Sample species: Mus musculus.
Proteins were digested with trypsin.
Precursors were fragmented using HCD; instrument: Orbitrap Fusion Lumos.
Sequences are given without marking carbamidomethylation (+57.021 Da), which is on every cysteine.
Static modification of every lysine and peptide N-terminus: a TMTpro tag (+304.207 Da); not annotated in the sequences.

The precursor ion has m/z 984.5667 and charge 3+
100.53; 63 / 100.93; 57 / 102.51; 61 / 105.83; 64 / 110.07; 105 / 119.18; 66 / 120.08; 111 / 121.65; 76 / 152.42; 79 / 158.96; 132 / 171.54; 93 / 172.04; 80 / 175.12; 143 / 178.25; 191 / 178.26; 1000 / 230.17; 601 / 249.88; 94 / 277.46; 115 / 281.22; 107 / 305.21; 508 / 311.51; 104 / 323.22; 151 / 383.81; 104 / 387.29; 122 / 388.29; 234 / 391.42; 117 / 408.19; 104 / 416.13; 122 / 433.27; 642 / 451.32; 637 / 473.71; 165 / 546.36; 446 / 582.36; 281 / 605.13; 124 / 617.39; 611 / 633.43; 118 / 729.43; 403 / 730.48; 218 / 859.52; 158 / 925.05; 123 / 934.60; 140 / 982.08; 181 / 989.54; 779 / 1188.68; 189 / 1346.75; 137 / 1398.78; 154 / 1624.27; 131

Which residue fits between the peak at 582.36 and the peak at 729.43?
A difference of 147.07 is observed; it matches phenylalanine (F), residue mass 147.07.

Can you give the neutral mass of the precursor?
2950.678 Da, which is the difference m/z − 1.00728 multiplied by 3.

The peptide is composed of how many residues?
17 residues.

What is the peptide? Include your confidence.
#1 QLALETIDINKDPYFMK - 99%

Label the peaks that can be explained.
451.32 → y1
582.36 → y2
729.43 → y3
989.54 → y5
433.27 → b1
546.36 → b2
617.39 → b3
730.48 → b4
859.52 → b5
1188.68 → b8
982.08 → b12(2+)
1398.78 → b10-NH3
408.19 → internal-PYF
120.08 → immonium F
305.21 → cleaved tag

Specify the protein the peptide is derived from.
Splicing factor 3A subunit 2 (Sf3a2, Q62203), residues 32 to 48.

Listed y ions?
y1, y2, y3 and y5.